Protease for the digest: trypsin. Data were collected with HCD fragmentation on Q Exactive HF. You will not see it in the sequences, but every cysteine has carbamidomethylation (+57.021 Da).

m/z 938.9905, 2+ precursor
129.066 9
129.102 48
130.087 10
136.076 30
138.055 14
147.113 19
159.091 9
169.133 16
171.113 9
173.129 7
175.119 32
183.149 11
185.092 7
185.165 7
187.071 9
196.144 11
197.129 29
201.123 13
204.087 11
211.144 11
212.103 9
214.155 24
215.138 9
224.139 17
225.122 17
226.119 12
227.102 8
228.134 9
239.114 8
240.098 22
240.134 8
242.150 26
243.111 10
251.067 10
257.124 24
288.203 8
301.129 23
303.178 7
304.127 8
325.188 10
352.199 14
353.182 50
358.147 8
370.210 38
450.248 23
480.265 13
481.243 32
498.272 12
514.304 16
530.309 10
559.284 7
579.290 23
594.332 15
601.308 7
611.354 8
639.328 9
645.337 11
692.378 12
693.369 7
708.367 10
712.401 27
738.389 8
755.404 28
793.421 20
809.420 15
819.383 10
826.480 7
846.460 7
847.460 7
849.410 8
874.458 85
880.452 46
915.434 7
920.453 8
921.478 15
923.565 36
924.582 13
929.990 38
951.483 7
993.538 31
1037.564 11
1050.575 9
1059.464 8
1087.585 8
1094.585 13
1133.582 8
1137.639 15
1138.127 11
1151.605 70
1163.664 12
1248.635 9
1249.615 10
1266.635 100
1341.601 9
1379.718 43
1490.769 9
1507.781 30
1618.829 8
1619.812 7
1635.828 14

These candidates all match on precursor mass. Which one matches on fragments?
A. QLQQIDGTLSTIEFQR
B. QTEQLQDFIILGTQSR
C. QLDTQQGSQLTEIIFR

A.

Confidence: 99%
Fragment matches: LS-CO internal (173.129); y1 (175.119); TL-H2O internal (197.129); LS internal (201.123); a2 (214.155); TL internal (215.138); b2-H2O (224.139); b2-NH3 (225.122); b2 (242.150); QQ internal (257.124); y2 (303.178); b3-H2O (352.199); b3-NH3 (353.182); b3 (370.210); y3 (450.248); b4-NH3 (481.243); b4 (498.272); y4 (579.290); b5-NH3 (594.332); b5 (611.354); y5 (692.378); b6-H2O (708.367); y6 (793.421); y14-H2O²⁺ (809.420); y7 (880.452); parent-H2O²⁺ (929.990); y8 (993.538); y9 (1094.585); y10 (1151.605); y11-H2O (1248.635); y11-NH3 (1249.615); y11 (1266.635); y12 (1379.718); y13 (1507.781); y14 (1635.828)